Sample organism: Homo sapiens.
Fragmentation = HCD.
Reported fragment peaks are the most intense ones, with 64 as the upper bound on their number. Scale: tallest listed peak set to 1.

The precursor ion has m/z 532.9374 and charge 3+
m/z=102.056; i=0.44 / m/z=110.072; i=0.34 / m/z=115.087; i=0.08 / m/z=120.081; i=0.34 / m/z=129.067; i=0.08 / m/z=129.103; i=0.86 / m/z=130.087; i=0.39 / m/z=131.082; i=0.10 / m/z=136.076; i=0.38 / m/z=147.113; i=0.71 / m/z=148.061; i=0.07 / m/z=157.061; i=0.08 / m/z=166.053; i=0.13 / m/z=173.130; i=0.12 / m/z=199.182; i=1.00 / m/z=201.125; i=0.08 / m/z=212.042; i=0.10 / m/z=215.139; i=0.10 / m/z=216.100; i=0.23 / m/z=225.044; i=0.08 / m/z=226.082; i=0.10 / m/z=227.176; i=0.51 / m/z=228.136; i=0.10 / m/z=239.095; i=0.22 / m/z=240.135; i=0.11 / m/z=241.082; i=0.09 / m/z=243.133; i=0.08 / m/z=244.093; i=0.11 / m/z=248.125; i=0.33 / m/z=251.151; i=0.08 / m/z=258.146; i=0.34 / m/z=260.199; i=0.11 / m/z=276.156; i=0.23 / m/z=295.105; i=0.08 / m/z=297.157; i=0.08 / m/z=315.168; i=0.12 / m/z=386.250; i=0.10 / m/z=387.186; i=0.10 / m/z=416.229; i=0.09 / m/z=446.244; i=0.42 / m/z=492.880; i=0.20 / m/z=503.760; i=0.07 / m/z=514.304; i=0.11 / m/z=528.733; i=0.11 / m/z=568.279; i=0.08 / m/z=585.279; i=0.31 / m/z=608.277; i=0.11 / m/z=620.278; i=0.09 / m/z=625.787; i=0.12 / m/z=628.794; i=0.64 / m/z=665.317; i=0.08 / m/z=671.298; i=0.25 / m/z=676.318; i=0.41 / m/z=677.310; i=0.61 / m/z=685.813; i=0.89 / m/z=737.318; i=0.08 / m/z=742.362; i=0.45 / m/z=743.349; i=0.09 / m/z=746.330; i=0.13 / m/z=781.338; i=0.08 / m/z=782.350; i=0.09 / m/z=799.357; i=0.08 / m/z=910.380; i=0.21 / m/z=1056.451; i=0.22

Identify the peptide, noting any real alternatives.
ILNSLEQQHEEEK (99%)

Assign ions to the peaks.
102.056	immonium E
110.072	immonium H
129.103	y(1)-18
130.087	y(1)-17
147.113	y(1)
173.130	SL-28 internal
199.182	a(2)
201.125	SL internal
215.139	LE-28 internal
227.176	b(2)
228.136	LN internal
243.133	LE internal
258.146	y(2)-18
276.156	y(2)
297.157	LNS-18 internal
315.168	LNS internal
387.186	y(3)-18
528.733	y(8)(2+)
585.279	y(9)(2+)
620.278	y(10)-17(2+)
628.794	y(10)(2+)
671.298	y(5)
677.310	y(11)-17(2+)
685.813	y(11)(2+)
742.362	y(12)(2+)
781.338	y(6)-18
799.357	y(6)
910.380	y(7)-17
1056.451	y(8)

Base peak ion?
The identity of the m/z 199.182 peak is a(2): the first 2 residues (IL), charge 1+, minus CO.